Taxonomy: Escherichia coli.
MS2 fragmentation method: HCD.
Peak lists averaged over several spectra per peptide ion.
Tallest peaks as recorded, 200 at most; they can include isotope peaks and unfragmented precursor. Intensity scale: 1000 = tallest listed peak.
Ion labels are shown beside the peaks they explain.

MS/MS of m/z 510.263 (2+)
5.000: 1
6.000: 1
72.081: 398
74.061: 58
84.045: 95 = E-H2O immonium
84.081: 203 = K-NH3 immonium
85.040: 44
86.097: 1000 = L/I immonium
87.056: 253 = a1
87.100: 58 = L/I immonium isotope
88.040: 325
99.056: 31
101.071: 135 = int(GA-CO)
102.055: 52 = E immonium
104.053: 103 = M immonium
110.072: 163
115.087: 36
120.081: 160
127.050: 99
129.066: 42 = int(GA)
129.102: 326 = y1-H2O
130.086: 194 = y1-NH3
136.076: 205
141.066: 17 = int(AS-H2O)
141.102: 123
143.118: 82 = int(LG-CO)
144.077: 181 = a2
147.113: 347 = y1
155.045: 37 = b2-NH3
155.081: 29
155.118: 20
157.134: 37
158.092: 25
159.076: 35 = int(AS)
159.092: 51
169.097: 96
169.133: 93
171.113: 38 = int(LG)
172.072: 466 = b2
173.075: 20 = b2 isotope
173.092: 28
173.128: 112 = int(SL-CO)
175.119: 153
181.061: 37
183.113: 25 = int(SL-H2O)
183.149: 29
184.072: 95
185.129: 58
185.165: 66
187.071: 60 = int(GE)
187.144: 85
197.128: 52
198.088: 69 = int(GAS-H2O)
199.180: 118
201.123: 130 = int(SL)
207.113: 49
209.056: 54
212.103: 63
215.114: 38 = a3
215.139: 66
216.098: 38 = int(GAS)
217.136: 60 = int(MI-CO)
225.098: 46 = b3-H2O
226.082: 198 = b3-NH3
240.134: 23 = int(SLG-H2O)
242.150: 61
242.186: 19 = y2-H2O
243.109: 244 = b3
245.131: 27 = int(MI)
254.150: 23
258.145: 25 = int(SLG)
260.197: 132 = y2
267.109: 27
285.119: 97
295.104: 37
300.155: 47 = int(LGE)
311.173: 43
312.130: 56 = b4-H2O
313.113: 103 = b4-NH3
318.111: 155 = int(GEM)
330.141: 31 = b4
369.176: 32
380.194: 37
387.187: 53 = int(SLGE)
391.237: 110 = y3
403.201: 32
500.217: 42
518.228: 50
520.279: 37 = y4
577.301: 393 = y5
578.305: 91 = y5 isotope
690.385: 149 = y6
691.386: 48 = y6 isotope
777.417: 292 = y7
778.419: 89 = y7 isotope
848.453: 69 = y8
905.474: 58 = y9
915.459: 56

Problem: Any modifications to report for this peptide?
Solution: Nope.

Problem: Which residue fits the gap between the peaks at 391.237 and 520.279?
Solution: The gap equals 129.042 and corresponds to glutamate (E), which has a residue mass of 129.043.

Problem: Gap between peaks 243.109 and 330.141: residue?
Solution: The observed gap, 87.032, agrees with the residue mass of serine (S), 87.032.

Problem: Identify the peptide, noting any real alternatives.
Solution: NGASLGEMIK (99%)

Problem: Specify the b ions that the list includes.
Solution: b2, b3 and b4.

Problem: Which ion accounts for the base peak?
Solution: You are looking at L/I immonium at m/z 86.097, which corresponds to the immonium ion of leucine or isoleucine.